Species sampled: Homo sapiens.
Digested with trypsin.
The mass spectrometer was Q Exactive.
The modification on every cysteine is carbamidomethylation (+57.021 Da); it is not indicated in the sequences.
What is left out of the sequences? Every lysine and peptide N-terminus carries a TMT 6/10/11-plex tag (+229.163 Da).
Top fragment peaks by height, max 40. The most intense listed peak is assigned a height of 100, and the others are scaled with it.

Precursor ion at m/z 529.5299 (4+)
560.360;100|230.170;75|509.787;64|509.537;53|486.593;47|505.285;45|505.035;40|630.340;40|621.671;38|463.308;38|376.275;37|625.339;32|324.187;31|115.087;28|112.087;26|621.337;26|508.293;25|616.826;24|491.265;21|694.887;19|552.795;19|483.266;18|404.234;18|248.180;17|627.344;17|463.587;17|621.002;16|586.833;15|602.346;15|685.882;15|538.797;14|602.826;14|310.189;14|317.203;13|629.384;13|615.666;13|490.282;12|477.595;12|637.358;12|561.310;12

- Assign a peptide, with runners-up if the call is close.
  SSSRPTTASQRS[Phospho]PSK
Confidence: 0.95

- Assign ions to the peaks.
  112.087 immonium R-NH3, 230.170 cleaved tag, 317.203 b1, 324.187 b4++, 376.275 y1, 404.234 b2, 463.308 y2, 463.587 b11+++, 491.265 b3, 505.035 p-H3PO4++++, 505.285 p-H3PO4++++ isotope, 552.795 b9++, 560.360 y3, 586.833 y9-H3PO4++, 616.826 b10++, 629.384 y4-H3PO4, 630.340 b4-NH3, 637.358 y10-H3PO4++